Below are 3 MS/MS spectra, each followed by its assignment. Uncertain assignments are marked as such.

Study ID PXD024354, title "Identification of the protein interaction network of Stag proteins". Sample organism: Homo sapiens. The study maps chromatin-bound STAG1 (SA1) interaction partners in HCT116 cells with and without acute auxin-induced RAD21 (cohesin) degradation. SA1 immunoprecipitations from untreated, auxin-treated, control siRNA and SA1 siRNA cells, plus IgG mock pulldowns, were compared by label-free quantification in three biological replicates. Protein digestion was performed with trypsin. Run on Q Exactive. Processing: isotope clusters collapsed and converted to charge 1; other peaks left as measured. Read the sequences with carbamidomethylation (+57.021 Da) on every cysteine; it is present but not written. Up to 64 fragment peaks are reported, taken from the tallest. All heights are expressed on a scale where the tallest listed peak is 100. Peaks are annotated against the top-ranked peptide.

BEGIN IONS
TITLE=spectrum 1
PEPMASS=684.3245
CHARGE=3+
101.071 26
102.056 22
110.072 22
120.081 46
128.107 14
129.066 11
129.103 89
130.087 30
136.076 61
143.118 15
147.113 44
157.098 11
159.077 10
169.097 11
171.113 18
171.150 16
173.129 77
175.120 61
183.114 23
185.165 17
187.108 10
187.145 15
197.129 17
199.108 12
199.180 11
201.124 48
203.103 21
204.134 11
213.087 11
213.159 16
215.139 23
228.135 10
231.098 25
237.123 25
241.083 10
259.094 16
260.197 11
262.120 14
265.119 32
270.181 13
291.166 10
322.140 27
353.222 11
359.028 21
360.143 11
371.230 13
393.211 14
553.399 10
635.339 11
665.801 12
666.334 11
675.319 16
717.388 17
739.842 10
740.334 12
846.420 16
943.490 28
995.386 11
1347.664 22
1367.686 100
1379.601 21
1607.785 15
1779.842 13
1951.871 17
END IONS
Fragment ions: 175.120 -> y(1), 717.388 -> y(6), 846.420 -> y(7), 943.490 -> y(8), 1607.785 -> y(14), 1779.842 -> y(16), 1951.871 -> y(18), 157.098 -> b(2), 995.386 -> b(10), 129.103 -> a(2), 102.056 -> E immonium
Sequence: VGDGDLSAEEIPENEVSLR and a sodium ion in place of a proton (+21.982 Da), position not fixed by the fragments
Assignment confidence: strong, 90%
Could also be: VTEEIVSSEHDEGLSFSGK picked at isotope +1, very weak, 5%
The fragments do not clearly separate these candidates.
Protein: Ribosomal RNA processing protein 1 homolog B (RRP1B, Q14684); Position in protein: 239-257; Organism: Homo sapiens; Neutral mass: 2049.952 Da

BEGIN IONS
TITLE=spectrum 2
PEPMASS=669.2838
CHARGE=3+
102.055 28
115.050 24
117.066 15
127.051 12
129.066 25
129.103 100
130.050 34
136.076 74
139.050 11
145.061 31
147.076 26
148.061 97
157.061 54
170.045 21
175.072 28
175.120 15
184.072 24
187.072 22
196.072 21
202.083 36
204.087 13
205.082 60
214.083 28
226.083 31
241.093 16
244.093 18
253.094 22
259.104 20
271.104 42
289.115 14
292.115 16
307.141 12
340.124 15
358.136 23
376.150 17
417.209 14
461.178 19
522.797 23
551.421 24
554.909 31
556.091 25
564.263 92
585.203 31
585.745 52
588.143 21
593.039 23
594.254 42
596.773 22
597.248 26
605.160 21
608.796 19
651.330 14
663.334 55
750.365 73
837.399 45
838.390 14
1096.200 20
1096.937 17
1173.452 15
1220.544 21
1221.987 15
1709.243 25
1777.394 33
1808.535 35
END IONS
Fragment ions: 148.061 -> y(1), 205.082 -> y(2), 292.115 -> y(3), 564.263 -> y(6), 663.334 -> y(7), 750.365 -> y(8), 837.399 -> y(9), 115.050 -> b(2), 202.083 -> b(3), 289.115 -> b(4), 376.150 -> b(5), 130.050 -> y(1)-H2O, 187.072 -> y(2)-H2O, 184.072 -> b(3)-H2O, 271.104 -> b(4)-H2O, 358.136 -> b(5)-H2O, 259.104 -> internal SGGG, 102.055 -> E immonium, 136.076 -> Y immonium
Sequence: GGSSSGGGYGSGGGGSSSVKGSSGE
Assignment confidence: strong, 90%
Modified residues: none; Matched intensity: 42%; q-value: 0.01; Protein: Keratin, type II cytoskeletal 2 epidermal (KRT2, P35908); Position in protein: 604-628; Organism: Homo sapiens; Neutral mass: 2004.830 Da; Termini: one end was not made by the enzyme

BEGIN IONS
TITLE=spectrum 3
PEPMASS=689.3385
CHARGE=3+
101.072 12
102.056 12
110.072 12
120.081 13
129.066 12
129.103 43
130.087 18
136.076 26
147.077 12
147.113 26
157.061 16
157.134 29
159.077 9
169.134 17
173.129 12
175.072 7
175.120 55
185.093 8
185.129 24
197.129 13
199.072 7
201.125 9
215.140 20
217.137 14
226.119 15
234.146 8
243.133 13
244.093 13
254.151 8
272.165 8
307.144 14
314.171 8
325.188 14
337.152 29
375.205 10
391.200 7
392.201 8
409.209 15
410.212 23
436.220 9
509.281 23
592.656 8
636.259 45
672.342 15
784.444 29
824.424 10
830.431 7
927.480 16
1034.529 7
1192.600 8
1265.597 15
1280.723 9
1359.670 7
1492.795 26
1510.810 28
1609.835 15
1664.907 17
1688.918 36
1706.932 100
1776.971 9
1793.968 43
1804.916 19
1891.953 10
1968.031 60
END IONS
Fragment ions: 175.120 -> y(1), 784.444 -> y(6), 1804.916 -> y(15), 1891.953 -> y(16), 175.072 -> b(2), 1280.723 -> y(11)-H3PO4, 1510.810 -> y(13)-H3PO4, 1706.932 -> y(15)-H3PO4, 1793.968 -> y(16)-H3PO4, 157.061 -> b(2)-H2O, 244.093 -> b(3)-H2O, 147.077 -> a(2), 314.171 -> internal ELA, 101.072 -> Q immonium, 102.056 -> E immonium
Sequence: SSSPVTELASRS(+79.97)PIRQDR
Assignment confidence: moderate, 65%
Could also be: SSS(+79.97)PVTELASRSPIRQDR, very weak, 10%; SSSPVTELAS(+79.97)RSPIRQDR, very weak, 5%
Same sequence; the site is what is uncertain.
Neutral mass: 2064.994 Da